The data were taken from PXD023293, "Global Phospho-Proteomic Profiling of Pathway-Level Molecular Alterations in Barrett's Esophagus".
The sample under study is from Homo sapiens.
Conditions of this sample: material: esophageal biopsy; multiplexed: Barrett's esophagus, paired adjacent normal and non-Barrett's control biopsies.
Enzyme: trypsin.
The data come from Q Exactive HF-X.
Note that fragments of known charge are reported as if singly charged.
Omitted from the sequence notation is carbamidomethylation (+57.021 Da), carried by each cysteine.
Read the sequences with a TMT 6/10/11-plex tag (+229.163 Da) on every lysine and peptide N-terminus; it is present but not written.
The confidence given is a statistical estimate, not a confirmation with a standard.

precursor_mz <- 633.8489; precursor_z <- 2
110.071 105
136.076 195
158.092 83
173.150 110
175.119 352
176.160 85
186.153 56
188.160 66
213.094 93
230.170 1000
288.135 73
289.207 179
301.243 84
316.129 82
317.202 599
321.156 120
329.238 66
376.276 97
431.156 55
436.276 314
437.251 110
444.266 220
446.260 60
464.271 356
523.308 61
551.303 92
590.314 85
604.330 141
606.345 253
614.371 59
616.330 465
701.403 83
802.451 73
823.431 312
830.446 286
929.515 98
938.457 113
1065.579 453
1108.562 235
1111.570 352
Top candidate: VDLGSEVYR (prob. 99%)
Mods: only the fixed ones | Chemical formula: C53[13C]4H92N13[15N]O18 | Cleavages seen: 7 of 8 | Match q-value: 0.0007 | Protein match: PDZ and LIM domain protein 4 (PDLIM4, P50479) | Measured neutral mass: 1265.683 Da
Matched peaks: imm(Y) at 136.076, y1-NH3 at 158.092, y1 at 175.119, tag ion at 230.170, a1 at 301.243, y2-NH3 at 321.156, b1 at 329.238, y3 at 437.251, b2 at 444.266, b4 at 614.371, b5 at 701.403, a6 at 802.451, y7 at 823.431, b6 at 830.446, b7 at 929.515, y8 at 938.457